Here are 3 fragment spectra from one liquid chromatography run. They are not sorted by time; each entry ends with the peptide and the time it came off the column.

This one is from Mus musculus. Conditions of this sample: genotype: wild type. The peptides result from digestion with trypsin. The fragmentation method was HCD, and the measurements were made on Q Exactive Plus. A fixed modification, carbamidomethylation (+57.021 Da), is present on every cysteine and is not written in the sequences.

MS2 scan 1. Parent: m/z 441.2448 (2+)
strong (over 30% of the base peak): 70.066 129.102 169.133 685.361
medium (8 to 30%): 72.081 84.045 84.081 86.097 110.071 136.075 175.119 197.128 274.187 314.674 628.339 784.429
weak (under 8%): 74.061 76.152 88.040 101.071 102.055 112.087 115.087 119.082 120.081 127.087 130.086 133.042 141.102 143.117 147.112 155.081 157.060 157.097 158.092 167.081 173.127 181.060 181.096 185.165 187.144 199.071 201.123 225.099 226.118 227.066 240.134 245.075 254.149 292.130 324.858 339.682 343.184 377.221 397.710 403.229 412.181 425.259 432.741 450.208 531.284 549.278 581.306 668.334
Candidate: PVGPQEVR, 99%
Peak identities: 175.119 y1, 274.187 y2, 403.229 y3, 531.284 y4, 628.339 y5, 314.674 y5²⁺, 685.361 y6, 343.184 y6²⁺, 784.429 y7, 197.128 b2, 254.149 b3, 158.092 y1-NH3, 668.334 y6-NH3, 169.133 a2, 127.087 int. GP-CO, 129.102 int. VG-CO, 155.081 int. GP, 157.097 int. VG, 226.118 int. PQ, 412.181 int. GPQE, 70.066 imm. P, 72.081 imm. V, 84.045 imm. E-H2O, 101.071 imm. Q, 102.055 imm. E, 112.087 imm. R-NH3
RT (min): 33.8

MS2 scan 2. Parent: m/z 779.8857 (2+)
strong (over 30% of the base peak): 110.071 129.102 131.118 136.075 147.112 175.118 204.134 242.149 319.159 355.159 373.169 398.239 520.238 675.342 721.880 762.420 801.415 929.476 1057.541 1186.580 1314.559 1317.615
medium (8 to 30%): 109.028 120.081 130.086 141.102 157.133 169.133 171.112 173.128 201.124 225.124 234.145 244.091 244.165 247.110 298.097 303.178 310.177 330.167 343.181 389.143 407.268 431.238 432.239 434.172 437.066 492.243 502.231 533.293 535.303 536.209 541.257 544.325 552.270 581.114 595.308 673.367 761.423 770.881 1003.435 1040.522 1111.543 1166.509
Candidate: LQMEQQQQ[Deamidated]LQQR, 90%
Peak identities: 175.118 y1, 303.178 y2, 431.238 y3, 544.325 y4, 673.367 y5, 801.415 y6, 929.476 y7, 1057.541 y8, 1186.580 y9, 1317.615 y10, 242.149 b2, 502.231 b4, 1040.522 y8-NH3, 225.124 b2-NH3, 770.881 precursor-H2O²⁺
RT (min): 53.6

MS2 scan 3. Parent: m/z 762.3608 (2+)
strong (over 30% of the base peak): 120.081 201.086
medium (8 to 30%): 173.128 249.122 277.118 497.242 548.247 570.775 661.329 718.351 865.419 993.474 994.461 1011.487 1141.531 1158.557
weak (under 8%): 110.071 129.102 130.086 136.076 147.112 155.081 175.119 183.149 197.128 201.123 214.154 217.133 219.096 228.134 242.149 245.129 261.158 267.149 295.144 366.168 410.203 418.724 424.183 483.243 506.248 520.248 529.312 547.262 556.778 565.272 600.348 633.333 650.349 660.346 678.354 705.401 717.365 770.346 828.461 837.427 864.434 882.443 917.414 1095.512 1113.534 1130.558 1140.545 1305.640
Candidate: QLADHLGFEFFEA, 99%
Peak identities: 219.096 y2, 366.168 y3, 242.149 b2, 565.272 b5, 678.354 b6, 882.443 b8, 1011.487 b9, 506.248 b9²⁺, 1158.557 b10, 201.086 y2-H2O, 410.203 b4-H2O, 547.262 b5-H2O, 548.247 b5-NH3, 660.346 b6-H2O, 661.329 b6-NH3, 717.365 b7-H2O, 718.351 b7-NH3, 864.434 b8-H2O, 865.419 b8-NH3, 993.474 b9-H2O, 994.461 b9-NH3, 497.242 b9-H2O²⁺, 1140.545 b10-H2O, 1141.531 b10-NH3, 570.775 b10-H2O²⁺, 214.154 a2, 1130.558 a10, 249.122 int. FE-CO, 267.149 int. FF-CO, 277.118 int. FE, 295.144 int. FF, 424.183 int. FEF, 110.071 imm. H, 120.081 imm. F
RT (min): 151.5